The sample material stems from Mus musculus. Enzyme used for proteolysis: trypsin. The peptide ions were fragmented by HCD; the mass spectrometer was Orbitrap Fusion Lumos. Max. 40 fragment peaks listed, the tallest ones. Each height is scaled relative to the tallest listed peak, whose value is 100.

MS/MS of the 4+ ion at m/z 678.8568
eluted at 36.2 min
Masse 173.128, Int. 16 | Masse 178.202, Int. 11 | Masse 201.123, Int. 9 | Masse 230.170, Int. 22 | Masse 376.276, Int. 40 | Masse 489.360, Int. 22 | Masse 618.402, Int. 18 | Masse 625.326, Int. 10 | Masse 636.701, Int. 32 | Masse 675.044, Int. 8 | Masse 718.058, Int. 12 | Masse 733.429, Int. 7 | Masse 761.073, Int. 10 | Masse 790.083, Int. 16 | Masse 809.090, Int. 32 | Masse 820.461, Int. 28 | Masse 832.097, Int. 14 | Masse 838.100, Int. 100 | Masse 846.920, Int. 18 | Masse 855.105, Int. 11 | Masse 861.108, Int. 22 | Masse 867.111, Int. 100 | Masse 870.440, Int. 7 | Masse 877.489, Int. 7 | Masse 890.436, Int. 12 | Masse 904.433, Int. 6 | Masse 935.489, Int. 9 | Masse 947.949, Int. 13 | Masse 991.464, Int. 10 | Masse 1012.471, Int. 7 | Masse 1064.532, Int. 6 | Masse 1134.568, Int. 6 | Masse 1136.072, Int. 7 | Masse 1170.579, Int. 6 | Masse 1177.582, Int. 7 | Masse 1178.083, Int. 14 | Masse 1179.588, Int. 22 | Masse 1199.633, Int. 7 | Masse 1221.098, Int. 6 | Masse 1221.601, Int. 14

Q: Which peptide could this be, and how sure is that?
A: LSSGSEEDK(tmt)K(tmt)EEDSDEIK(tmt) (0.99)

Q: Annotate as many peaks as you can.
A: [(867.11, "y17+++"), (838.10, "y16+++"), (376.28, "y1"), (809.09, "y15+++"), (636.70, "y10+++"), (820.46, "y5"), (230.17, "whole tag"), (489.36, "y2"), (618.40, "y3"), (173.13, "a2"), (790.08, "y14+++"), (718.06, "y12+++"), (761.07, "y13+++"), (935.49, "y6"), (201.12, "b2"), (675.04, "y11+++"), (733.43, "y4"), (1064.53, "y7")]

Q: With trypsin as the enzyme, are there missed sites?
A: n = 2; after K9 and K10.

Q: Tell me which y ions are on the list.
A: y1, y2, y3, y4, y5, y6, y7, y10, y11, y12, y13, y14, y15, y16 and y17.

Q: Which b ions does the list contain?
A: b2.

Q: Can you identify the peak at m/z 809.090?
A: Identity of m/z 809.090: y15+++ - the last 15 residues (GSEEDKKEEDSDEIK), charge 3+.